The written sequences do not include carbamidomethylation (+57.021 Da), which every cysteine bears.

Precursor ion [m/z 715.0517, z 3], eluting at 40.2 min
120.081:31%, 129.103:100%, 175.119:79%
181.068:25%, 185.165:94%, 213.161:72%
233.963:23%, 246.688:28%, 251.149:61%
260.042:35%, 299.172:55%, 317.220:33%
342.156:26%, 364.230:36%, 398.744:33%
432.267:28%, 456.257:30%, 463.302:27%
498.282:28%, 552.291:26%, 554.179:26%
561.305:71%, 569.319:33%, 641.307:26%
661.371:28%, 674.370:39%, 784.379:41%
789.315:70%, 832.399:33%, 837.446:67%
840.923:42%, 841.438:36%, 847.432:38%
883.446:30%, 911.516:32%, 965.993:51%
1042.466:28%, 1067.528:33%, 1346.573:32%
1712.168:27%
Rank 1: IVLHLKEDQTEYIEEKR, probability 99%
Chemical formula: C95H155N25O31
Explained intensity: 45%
Cleavages seen: 8 of 16
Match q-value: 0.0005
Protein match: Heat shock protein 83 (A0A3G2FPM6)
Position in protein: 180-196
Measured neutral mass: 2142.133 Da
Order not shown by the fragments: I1-V2, L3-H4, K6-Q9, T10-E11, E14-K16
Peak annotations:
175.12	y1
185.17	a2
213.16	b2
251.15	internal LH
463.30	b4
561.31	y4
674.37	y5
784.38	y12(2+)
832.40	y13-17(2+)
837.45	y6
840.92	y13(2+)
847.43	b14-18(2+)
965.99	y15(2+)
1067.53	y8

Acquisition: The digesting enzyme was trypsin. Note that the instrument was Q Exactive HF.